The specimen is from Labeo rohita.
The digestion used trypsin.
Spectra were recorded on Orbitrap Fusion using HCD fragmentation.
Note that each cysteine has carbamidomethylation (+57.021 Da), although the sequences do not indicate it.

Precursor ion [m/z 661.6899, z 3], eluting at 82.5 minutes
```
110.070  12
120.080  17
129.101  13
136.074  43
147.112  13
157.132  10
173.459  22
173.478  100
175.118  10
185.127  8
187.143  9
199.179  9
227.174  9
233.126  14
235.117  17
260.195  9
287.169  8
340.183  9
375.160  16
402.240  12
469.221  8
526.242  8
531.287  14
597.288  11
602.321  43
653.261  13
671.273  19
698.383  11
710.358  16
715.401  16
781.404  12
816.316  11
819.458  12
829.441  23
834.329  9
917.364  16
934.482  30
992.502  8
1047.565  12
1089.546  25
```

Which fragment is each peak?
175.118 -> y1, 402.240 -> y3, 531.287 -> y4, 602.321 -> y5, 715.401 -> y6, 829.441 -> y7, 992.502 -> y8, 1089.546 -> y9, 185.127 -> b2, 710.358 -> b7, 781.404 -> b8, 698.383 -> y6-NH3, 157.132 -> a2, 340.183 -> int PLE, 375.160 -> int PYN, 469.221 -> int PLEE, 526.242 -> int PLEEG, 136.074 -> immonium Y

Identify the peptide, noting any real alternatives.
IAPLEEGALPYNLAEVQR (secure, 99%)
Apparently also in the isolation window: HPSFDSYTLDSDIMLIK (3+), giving 147.112 -> y1, 235.117 -> b2, 260.195 -> y2, 671.273 -> b6, 819.458 -> y7, 834.329 -> b7, 934.482 -> y8, 1047.565 -> y9